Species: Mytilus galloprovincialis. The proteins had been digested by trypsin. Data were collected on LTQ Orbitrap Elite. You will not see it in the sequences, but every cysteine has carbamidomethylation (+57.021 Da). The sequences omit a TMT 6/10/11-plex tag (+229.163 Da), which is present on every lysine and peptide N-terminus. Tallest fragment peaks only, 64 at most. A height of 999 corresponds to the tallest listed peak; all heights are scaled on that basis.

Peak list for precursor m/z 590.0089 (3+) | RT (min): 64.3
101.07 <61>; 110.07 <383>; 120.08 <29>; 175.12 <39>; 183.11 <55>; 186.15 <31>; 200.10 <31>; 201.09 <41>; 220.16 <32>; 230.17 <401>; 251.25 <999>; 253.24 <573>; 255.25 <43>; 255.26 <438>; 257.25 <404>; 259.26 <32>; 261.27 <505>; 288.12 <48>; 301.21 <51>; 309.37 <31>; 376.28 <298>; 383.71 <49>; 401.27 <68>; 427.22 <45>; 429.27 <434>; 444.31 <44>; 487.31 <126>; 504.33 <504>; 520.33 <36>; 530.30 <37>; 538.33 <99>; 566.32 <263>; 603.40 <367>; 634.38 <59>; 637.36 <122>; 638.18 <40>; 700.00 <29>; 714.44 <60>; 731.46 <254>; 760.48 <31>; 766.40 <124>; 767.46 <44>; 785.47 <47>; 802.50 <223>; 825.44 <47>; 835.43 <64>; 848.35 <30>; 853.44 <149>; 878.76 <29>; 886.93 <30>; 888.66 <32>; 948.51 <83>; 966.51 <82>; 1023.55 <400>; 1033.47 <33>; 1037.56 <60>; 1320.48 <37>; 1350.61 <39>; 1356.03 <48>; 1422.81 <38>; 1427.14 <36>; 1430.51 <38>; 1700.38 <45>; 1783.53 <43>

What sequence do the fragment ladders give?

The precursor sits at m/z 590.0089 with charge 3+, so the neutral mass is 1767.005 Da.

The y ions, taken from the C-terminus, build up from water plus a proton (19.018):
y1 376.28: +357.26 = K(+229.16)
y2 504.33: +128.05 = Q
y3 603.40: +99.07 = V
y4 731.46: +128.06 = Q
y5 802.50: +71.04 = A
Subtract the last y ion from the whole peptide (MH+): 965.51 = a gap (residues unknown)

The b ladder begins at 1.007 (a proton) and is read from the N-terminus:
b1 301.21: +300.20 = A with the terminal +229.16
b2 429.27: +128.06 = Q
b3 566.32: +137.05 = H
b4 637.36: +71.04 = A
b5 766.40: +129.04 = E
b6 853.44: +87.04 = S
b7 966.51: +113.07 = L/I
b8 1037.56: +71.05 = A

The spectrum matches AQHAESLAQVQK, whose calculated mass is 1767.004 Da. These steps cannot tell L from I.

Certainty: 99%
Matched peaks: 101.07 imm(Q); 110.07 imm(H); 200.10 int. AQ; 201.09 int. AE; 230.17 cleaved tag; 288.12 int. AES; 301.21 b1; 376.28 y1; 383.71 b5 2+; 401.27 a2; 427.22 b6 2+; 429.27 b2; 487.31 y2-NH3; 504.33 y2; 538.33 a3; 566.32 b3; 603.40 y3; 637.36 b4; 714.44 y4-NH3; 731.46 y4; 766.40 b5; 785.47 y5-NH3; 802.50 y5; 825.44 a6; 835.43 b6-H2O; 853.44 b6; 948.51 b7-H2O; 966.51 b7; 1037.56 b8